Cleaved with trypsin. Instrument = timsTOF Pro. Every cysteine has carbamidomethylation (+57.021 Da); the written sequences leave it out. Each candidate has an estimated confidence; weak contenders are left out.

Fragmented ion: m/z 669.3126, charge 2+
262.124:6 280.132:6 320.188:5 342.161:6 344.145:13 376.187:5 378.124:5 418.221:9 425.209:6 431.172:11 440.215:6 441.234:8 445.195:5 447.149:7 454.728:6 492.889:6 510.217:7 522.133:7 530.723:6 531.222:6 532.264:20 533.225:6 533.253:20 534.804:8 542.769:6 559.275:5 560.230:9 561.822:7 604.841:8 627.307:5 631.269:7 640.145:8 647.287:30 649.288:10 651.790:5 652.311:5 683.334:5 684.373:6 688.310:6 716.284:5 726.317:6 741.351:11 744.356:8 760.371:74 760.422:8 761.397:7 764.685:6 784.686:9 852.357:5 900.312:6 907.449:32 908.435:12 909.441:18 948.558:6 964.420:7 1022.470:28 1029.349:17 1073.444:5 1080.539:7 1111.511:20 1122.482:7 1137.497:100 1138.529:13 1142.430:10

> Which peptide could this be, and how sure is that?
SLDDFLDNGWR [high, 99%]

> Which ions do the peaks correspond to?
1137.497  y9
760.371  y6
907.449  y7
647.287  y5
1022.470  y8
532.264  y4
344.145  internal-LDD
431.172  b4
418.221  y3
560.230  b5-H2O
376.187  internal-DFL